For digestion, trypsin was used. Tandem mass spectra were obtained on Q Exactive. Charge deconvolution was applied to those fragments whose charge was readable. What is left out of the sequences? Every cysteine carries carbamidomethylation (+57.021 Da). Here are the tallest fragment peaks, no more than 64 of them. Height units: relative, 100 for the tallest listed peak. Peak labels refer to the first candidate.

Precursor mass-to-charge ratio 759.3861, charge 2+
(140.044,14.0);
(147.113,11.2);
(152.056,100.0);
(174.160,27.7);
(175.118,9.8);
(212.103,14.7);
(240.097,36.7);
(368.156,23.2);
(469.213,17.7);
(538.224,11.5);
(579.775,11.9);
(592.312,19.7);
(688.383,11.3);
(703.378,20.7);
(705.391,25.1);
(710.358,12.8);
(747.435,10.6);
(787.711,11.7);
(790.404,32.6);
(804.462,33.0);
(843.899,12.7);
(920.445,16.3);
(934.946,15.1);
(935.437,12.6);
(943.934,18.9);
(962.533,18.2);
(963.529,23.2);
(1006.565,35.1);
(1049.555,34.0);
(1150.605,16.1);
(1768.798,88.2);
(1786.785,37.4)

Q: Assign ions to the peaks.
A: b2 = 240.097, y10 = 1049.555, y7 = 804.462, y6 = 705.391, b3 = 368.156, y5 = 592.312, y9 = 962.533, b4 = 469.213, y11 = 1150.605, a2 = 212.103, b5-H2O = 538.224, y1 = 147.113

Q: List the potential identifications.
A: (pyro)-QQQTSGTVLSNMIK, 99%